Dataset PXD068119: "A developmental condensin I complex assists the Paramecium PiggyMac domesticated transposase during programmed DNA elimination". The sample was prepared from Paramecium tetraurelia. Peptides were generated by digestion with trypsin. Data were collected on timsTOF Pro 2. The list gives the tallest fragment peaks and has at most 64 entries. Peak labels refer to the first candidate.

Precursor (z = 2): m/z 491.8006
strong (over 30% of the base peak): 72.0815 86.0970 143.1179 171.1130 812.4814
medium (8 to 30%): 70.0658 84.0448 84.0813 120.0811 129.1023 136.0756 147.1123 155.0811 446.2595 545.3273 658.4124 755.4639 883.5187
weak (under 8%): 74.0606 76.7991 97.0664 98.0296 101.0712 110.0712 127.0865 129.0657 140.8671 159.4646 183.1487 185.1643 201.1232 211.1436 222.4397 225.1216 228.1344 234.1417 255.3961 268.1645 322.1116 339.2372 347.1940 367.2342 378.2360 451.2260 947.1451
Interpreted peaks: immonium P 70.0658, immonium V 72.0815, immonium E-H2O 84.0448, immonium K-NH3 84.0813, immonium L/I 86.0970, int(AG-CO) 101.0712, int(GP-CO) 127.0865, int(AG) 129.0657, y1-H2O+ 129.1023, a2+ 143.1179, y1+ 147.1123, int(GP) 155.0811, b2+ 171.1130, int(PL-CO) 183.1487, int(PL) 211.1436, b3+ 228.1344, int(GPL) 268.1645, y3+ 347.1940, int(GPLV) 367.2342, y7++ 378.2360, y4+ 446.2595, y5+ 545.3273, y6+ 658.4124, y7+ 755.4639, y8+ 812.4814, y9+ 883.5187
Best match: VAGPLVVAEK (0.99)
PTMs: none
Calculated mass: 981.5859 Da
Matched intensity: 84%
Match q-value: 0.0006
Residues whose order the peaks leave open: A8-E9